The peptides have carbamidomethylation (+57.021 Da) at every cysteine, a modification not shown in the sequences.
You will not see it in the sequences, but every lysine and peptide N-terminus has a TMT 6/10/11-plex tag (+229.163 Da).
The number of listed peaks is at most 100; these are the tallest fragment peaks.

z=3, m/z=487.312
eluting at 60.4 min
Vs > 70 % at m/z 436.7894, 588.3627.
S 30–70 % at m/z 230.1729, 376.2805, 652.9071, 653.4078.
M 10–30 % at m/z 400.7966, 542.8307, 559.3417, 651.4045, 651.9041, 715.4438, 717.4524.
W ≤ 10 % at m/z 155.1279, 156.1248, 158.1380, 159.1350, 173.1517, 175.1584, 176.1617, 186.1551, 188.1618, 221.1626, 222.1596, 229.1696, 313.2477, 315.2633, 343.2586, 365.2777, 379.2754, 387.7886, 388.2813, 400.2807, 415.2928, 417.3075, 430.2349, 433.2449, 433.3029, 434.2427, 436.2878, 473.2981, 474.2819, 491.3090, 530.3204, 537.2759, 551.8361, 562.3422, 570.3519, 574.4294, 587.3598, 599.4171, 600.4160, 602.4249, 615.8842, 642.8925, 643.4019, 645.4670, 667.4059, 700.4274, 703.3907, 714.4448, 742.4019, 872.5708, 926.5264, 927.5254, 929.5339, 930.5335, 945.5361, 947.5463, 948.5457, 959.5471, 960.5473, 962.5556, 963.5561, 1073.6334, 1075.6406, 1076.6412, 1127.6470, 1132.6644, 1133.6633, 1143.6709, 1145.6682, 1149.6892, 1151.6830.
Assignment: LGKDPDK (99%)
Formula: C57[13C]12H117N12[15N]3O18
Share of listed intensity explained: 52%
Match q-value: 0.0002
Species: Desulfitobacterium hafniense
Observed mass: 1458.914 Da
Residues the ladder does not order: none
Peaks accounted for:
376.2805  y1
491.3090  y2
588.3627  y3
703.3907  y4
559.3417  y6(2+)
343.2586  b1
400.2807  b2
379.2754  b3(2+)
872.5708  b4
436.7894  b4(2+)
542.8307  b6(2+)
473.2981  y2-H2O
474.2819  y2-NH3
570.3519  y3-H2O
315.2633  a1
415.2928  int(GK)
530.3204  int(GKD)
230.1729  tag ion

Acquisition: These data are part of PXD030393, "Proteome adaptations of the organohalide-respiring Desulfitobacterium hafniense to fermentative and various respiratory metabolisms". Material from Desulfitobacterium hafniense DCB-2 was analysed. Experimental condition: strain: DCB-2; material: cells; extract: OFF-Gel peptide fraction; fraction: 07. The enzyme used for digestion was trypsin. MS instrument: Orbitrap Fusion Lumos | fragmentation: HCD.